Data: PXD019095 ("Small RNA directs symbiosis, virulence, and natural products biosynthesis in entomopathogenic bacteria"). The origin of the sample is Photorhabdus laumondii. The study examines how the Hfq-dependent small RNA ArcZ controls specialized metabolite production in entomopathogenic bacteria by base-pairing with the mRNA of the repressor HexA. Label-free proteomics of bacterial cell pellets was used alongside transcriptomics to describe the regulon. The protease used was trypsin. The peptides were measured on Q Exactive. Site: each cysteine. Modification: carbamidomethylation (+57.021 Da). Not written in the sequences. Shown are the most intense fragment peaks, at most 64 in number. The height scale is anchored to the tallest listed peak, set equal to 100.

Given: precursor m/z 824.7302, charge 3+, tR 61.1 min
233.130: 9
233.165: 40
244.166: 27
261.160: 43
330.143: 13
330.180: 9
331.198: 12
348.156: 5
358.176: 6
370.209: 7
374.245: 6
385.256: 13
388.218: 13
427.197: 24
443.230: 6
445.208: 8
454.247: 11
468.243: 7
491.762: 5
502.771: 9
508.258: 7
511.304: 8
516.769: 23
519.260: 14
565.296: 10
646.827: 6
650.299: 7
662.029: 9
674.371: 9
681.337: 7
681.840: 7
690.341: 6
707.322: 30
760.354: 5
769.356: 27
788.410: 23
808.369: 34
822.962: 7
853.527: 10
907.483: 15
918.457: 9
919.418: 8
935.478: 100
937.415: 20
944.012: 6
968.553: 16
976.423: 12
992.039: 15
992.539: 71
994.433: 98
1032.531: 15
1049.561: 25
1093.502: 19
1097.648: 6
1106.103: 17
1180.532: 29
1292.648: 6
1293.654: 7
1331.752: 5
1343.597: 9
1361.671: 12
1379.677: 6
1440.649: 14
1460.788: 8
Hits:
1) FLLHYNFPPYSVGETGMMGSPK	confident
Chemical formula: C115H166N26O31S2 | Mass error: +1.4 ppm | Bond coverage: 19 of 21 | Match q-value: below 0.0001 | Taxon: Photorhabdus laumondii | Precursor neutral mass: 2471.169 Da | Order not shown by the fragments: F1-L2, P21-K22
Peak identities:
  233.165 a2
  244.166 y2
  261.160 b2
  330.143 int PYS-H2O
  331.198 y3
  348.156 int PYS
  358.176 int PPY
  370.209 y4-H2O
  374.245 b3
  388.218 y4
  445.208 int PPYS
  468.243 b7^2+
  508.258 b8-NH3^2+
  511.304 b4
  516.769 b8^2+
  519.260 y5
  565.296 b9^2+
  646.827 b10^2+
  650.299 y6
  674.371 b5
  681.337 b11-H2O^2+
  681.840 b11-H2O^2+ 13C
  690.341 b11^2+
  707.322 y7
  760.354 y15-H2O^2+
  769.356 y15^2+
  788.410 b6
  808.369 y8
  907.483 a7
  918.457 b7-NH3
  935.478 b7
  937.415 y9
  976.423 y10-H2O
  994.433 y10
  1032.531 b8
  1093.502 y11
  1180.532 y12
  1292.648 b10
  1293.654 b10 13C
  1343.597 y13
  1361.671 b11-H2O
  1379.677 b11
  1440.649 y14